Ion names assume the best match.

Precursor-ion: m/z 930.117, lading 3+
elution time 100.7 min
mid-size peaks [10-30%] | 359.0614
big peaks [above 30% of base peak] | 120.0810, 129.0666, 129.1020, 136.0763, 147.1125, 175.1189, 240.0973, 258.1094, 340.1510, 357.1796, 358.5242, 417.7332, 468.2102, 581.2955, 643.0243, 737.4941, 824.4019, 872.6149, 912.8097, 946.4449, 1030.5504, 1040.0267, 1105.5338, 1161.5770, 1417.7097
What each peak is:
147.1125,y1
1030.5504,y9
1161.5770,y10
1417.7097,y12
1040.0267,y18^2+
340.1510,b3
468.2102,b4
581.2955,b5
129.1020,y1-H2O
357.1796,internal VEQ
136.0763,immonium Y
Rank 1: [Gln->pyro-Glu]-QVEQLEGQAEYLQQMTPEKADEIK, 0.90
Modifications: cyclisation to pyroglutamate on the N-terminus | Chemical formula: C120H190N30O44S | Bond coverage: 8 of 23 | Measured neutral mass: 2787.329 Da

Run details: The protease here was trypsin. Instrument | Q Exactive HF.